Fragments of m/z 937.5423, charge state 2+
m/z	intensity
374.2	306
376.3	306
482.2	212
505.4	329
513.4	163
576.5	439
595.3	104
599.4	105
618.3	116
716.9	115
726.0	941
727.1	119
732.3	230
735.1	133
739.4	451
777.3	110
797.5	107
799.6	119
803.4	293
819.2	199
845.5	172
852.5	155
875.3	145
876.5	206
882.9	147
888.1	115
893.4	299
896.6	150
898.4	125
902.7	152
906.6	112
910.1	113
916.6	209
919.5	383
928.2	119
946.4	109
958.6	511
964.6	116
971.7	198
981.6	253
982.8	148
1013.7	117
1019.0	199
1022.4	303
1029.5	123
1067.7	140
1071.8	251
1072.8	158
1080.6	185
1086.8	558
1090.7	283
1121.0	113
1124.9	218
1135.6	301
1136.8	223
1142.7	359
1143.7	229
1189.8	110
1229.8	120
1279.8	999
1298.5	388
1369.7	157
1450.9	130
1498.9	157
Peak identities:
1279.8 y9
958.6 y6
1142.7 y8
505.4 y2
376.3 y1
803.4 b5
1071.8 y7
732.3 b4
1143.7 y8 iso1
482.2 b2
916.6 b6
845.5 y5
1072.8 y7 iso1
1369.7 b10
1498.9 b11
898.4 b6-H2O
1029.5 b7
618.3 y3
595.3 b3
Peptide call: [TMT6plex]-TC[Trioxidation]LHAILNILEK[TMT6plex]
Match confidence: 90%
Runners-up: none close
Modifications: a TMT 6/10/11-plex tag on the N-terminus, trioxidation on C2 and a TMT 6/10/11-plex tag on K12; Molecular formula: C77[13C]8H146N18[15N]2O24S; Theoretical neutral mass: 1873.0749 Da; Mass error: -2.6 ppm; Matched intensity: 34%; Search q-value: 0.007; Precursor neutral mass: 1873.070 Da; Order not shown by the fragments: T1-C2, N8-I9

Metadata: The sample derives from Homo sapiens. Sample details: fraction: 5. Proteins were subjected to digestion with trypsin. Which instrument and fragmentation? Orbitrap Fusion Lumos and CID. Fragment m/z values are accurate only to about 0.5.